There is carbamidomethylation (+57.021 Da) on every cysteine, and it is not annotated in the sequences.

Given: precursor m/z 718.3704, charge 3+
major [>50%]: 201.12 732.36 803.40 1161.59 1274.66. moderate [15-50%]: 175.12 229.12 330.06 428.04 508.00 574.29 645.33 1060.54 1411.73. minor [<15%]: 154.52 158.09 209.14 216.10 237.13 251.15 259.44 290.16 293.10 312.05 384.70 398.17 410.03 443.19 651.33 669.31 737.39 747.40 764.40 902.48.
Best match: VETNAGAVHLTGTVASAAQAER
Posterior probability: 0.99
Next best: nothing close
PTMs: none
Calculated mass: 2152.0873 Da
Intensity explained: 79%
Cleavages seen: 11 of 21
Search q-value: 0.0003
Residues the ladder does not order: V1-E2, T3-V8, G12-T13, A18-E21
Labelled peaks: y1 = 175.12, y5 = 574.29, y6 = 645.33, y7 = 732.36, y8 = 803.40, y9 = 902.48, y11 = 1060.54, y12 = 1161.59, y13 = 1274.66, y14 = 1411.73, b2 = 229.12, y1-NH3 = 158.09, y15-NH3(2+) = 747.40, a2 = 201.12, int. VH-CO = 209.14, int. TN = 216.10, int. VH = 237.13, int. HL = 251.15

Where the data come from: Phosphopeptide enrichment by HAMMOC; proteomics LC-MS/MS processed with MaxQuant. Proteins were cut into peptides with trypsin.